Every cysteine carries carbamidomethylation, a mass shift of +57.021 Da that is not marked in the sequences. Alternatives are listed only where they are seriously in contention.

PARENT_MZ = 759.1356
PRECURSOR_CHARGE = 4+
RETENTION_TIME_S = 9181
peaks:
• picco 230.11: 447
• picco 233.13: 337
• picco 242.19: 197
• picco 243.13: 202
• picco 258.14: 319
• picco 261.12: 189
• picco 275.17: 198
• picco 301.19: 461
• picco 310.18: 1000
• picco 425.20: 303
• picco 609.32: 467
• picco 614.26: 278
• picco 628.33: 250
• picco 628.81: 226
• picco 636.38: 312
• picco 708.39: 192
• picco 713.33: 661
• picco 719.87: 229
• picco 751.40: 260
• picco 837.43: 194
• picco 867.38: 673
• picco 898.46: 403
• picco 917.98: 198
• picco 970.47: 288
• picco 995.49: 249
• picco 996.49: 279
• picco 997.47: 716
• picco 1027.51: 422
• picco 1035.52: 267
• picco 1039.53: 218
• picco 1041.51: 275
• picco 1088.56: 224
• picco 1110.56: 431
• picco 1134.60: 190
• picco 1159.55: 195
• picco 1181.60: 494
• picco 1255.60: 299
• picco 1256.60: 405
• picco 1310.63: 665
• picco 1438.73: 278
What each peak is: b3 = 230.11; internal-PY-CO = 233.13; internal-LK = 242.19; internal-KE = 258.14; internal-PY = 261.12; y2 = 310.18; y3 = 425.20; y5 = 609.32; internal-PYHSE = 614.26; y6 = 708.39; internal-PYHSEV = 713.33; y12 2+ = 719.87; y7 = 837.43; y16 2+ = 917.98; y8 = 997.47; y9 = 1110.56; y10 = 1181.60; y11 = 1310.63; y12 = 1438.73
Best candidate: SAASGIPYHSEVPVSLKEAICEVALDYK [0.90]
Chemical formula: C135H213N33O44S
Monoisotopic mass: 3032.5165 Da
Matched intensity: 55%
Cleavages seen: 12 of 27
Taxon: Mus musculus
Precursor neutral mass: 3032.513 Da
Residues whose order the peaks leave open: S1-A3, S4-V12, P13-L16, A24-L25, Y27-K28

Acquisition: The biological material was derived from Mus musculus. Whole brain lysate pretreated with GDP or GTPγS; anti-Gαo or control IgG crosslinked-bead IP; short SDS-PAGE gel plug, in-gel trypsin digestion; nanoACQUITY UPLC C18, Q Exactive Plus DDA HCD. Experimental condition: material: whole brain lysate immunoprecipitate; treatment: control IgG IP; extract: gel plug in-gel tryptic digest. Protease for the digest: trypsin. Instrument = Q Exactive Plus.